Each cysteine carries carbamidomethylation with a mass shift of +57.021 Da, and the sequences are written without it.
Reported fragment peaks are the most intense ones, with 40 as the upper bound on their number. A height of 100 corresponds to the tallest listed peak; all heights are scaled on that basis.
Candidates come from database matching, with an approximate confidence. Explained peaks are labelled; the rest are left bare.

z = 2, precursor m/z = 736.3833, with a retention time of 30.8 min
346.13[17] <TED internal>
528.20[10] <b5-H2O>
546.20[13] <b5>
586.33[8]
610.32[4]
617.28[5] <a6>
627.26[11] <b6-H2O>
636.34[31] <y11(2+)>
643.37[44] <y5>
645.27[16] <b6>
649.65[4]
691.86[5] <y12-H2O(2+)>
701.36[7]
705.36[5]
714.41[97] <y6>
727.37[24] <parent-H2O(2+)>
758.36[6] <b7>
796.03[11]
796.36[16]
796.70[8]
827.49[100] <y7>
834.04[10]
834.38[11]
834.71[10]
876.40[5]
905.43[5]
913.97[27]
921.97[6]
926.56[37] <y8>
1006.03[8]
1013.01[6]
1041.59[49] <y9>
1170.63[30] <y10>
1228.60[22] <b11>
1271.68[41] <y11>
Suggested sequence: AETEDVIAGWRPK (near certain)
Elemental formula: C65H102N18O21
Calculated monoisotopic mass: 1470.7467 Da
Precursor error: +3.6 ppm
Matched intensity: 79%
Bonds covered: 8 of 12
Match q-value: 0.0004
Observed mass: 1470.752 Da

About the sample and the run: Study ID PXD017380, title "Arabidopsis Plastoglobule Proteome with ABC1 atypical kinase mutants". Species: Arabidopsis thaliana. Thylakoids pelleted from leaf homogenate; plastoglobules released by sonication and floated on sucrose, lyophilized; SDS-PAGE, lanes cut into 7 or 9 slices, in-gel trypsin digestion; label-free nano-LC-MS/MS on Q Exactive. Recorded for this sample: strain: Col-0; time: 2.5 weeks growth; medium: soil, 16 hour photoperiod. The peptides come from proteins digested with trypsin. Acquisition instrument: Q Exactive.